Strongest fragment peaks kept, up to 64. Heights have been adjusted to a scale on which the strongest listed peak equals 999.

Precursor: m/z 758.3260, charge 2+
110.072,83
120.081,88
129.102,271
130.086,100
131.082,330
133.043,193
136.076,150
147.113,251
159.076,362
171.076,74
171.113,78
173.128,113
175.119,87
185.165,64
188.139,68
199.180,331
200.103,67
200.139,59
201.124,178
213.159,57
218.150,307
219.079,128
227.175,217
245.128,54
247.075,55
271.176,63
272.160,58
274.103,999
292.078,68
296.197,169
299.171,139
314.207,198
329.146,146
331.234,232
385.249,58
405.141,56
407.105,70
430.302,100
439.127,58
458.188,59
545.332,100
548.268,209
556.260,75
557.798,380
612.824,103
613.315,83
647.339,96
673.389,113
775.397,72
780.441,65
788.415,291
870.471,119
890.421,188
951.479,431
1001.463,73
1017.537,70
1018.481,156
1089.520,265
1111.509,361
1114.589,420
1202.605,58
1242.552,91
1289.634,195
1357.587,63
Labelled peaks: [(147.11, "y1 +K"), (218.15, "y2 +A"), (331.23, "y3 +I"), (430.30, "y4 +V"), (545.33, "y5 +D"), (673.39, "y6 +Q"), (788.42, "y7 +D"), (951.48, "y8 +Y"), (1111.51, "y9 +C[Carbamidomethyl]"), (556.26, "y9++"), (1242.55, "y10 +M"), (1357.59, "y11 +D"), (159.08, "b2 +SA"), (274.10, "b3 +D"), (405.14, "b4 +M"), (129.10, "y1-H2O"), (130.09, "y1-NH3"), (200.14, "y2-H2O"), (201.12, "y2-NH3"), (314.21, "y3-NH3"), (131.08, "a2"), (185.17, "int VI-CO"), (213.16, "int VI"), (219.08, "int DM-CO"), (247.08, "int DM"), (292.08, "int MC[Carbamidomethyl]"), (407.11, "int DMC[Carbamidomethyl]"), (439.13, "int C[Carbamidomethyl]YD"), (458.19, "int DQDV"), (133.04, "imm. C(cam)"), (136.08, "imm. Y")]
First choice: SADMC[Carbamidomethyl]YDQDVIAK (high, 99%)
Modified residues: carbamidomethylation on C5
Error: -0.5 ppm
Cleavages seen: 11 of 12
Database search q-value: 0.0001
Source protein: Clathrin heavy chain (GL50803_00102108, A8B515)
Position in protein: 1201-1213
Measured neutral mass: 1514.637 Da
Residues whose order the peaks leave open: S1-A2

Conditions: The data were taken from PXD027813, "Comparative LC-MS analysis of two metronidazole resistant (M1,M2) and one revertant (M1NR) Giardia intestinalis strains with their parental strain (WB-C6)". In terms of species, the sample is from Giardia lamblia ATCC 50803. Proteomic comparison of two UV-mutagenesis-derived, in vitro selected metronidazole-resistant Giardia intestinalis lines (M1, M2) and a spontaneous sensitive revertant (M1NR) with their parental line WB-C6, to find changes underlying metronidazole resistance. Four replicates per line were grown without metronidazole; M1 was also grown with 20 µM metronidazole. The sample: material: trophozoite cells; medium: TYI-S-33; strain: WB-C6; genotype: parental, metronidazole sensitive. Cleavage enzyme: trypsin. The spectra come from Q Exactive Plus, and fragmentation was by HCD.